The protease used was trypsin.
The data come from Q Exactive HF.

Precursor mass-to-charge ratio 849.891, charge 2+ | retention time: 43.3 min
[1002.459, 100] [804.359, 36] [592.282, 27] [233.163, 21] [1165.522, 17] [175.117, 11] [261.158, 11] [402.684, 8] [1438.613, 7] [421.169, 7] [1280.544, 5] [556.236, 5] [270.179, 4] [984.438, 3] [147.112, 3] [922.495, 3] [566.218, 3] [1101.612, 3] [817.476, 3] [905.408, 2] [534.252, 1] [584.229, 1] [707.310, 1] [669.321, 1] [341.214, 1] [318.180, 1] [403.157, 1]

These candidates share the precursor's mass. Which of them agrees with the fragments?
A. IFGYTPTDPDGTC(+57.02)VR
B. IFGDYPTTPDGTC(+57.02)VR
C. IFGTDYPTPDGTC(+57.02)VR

Answer: C, IFGTDYPTPDGTC(+57.02)VR. Compare the matched b and y ions: 8 for A, 9 for B and 13 for C.

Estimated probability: 0.99
Ions assigned:
ion	m/z
y(1)	175.117
a(2)	233.163
b(2)	261.158
b(3)	318.180
y(7)++	402.684
internal-FGTD	421.169
b(5)	534.252
y(5)	592.282
y(6)	707.310
y(7)	804.359
y(8)	905.408
y(9)	1002.459
y(10)	1165.522
y(11)	1280.544
y(13)	1438.613